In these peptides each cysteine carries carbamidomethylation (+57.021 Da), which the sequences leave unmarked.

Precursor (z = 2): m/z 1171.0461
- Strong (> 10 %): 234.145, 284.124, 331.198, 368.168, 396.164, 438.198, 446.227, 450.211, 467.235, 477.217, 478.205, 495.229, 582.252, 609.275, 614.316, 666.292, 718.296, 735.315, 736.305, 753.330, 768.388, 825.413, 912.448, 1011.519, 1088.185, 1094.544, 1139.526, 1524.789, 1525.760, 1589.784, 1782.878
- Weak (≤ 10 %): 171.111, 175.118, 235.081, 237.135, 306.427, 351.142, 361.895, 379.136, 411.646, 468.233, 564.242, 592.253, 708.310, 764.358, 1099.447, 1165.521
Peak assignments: y2 at 234.15 | y3 at 331.20 | y4 at 446.23 | y6 at 614.32 | y8 at 768.39 | y9 at 825.41 | y10 at 912.45 | y11 at 1011.52 | b4 at 396.16 | b5 at 495.23 | b6 at 609.28 | b7 at 666.29 | b8 at 753.33 | y12-64 at 1094.54 | y19-64 at 1782.88 | b4-17 at 379.14 | b5-18 at 477.22 | b5-17 at 478.21 | b6-17 at 592.25 | b8-18 at 735.32 | b8-17 at 736.31 | a4 at 368.17 | a5 at 467.24 | int HV at 237.14 | int PAD at 284.12 | int PGPAD at 438.20
First choice: SGNHVNGSPFSVM[Oxidation]VSGPGPADPSK
P(correct): 99%
Mods: oxidation on M13; Formula: C99H153N29O35S; Calculated mass: 2340.0805 Da; Mass error: -1.2 ppm; Bonds covered: 13 of 23; Neutral mass: 2340.078 Da; Order not fixed by the main ion series: S1-H4, P9-M13, P17-G18, P19-A20, S23-K24

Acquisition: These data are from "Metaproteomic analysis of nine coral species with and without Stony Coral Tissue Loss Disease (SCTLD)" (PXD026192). Recorded for this sample: organism: Meandrina meandrites; material: coral nubbin (tissue with skeleton). Proteins were subjected to digestion with trypsin. The mass spectrometer was Orbitrap Fusion Lumos.